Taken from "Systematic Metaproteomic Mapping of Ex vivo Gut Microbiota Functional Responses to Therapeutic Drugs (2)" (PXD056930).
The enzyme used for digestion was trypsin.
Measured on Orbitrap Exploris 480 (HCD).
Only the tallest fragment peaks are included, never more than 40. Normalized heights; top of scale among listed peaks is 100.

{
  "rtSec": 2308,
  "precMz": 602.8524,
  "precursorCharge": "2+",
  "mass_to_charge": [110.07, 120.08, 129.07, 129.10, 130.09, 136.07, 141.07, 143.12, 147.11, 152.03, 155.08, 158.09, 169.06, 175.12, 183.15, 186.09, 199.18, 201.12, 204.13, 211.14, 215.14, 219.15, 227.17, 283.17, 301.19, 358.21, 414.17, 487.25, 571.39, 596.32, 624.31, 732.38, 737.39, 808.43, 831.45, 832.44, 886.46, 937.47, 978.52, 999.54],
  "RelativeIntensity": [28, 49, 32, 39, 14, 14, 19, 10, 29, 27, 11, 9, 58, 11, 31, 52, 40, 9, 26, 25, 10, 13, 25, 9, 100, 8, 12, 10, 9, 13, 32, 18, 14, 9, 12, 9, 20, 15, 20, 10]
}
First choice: LLFVNTLQEK
Probability: 0.90
Lower-ranked matches: none in contention
Chemical formula: C56H93N13O16; Precursor mass error: +3.3 ppm; Intensity explained: 27%; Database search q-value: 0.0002
Peaks accounted for:
mz,ion
120.08,immonium F
129.10,y1-H2O
130.09,y1-NH3
147.11,y1
199.18,a2
227.17,b2
732.38,y6
831.45,y7
978.52,y8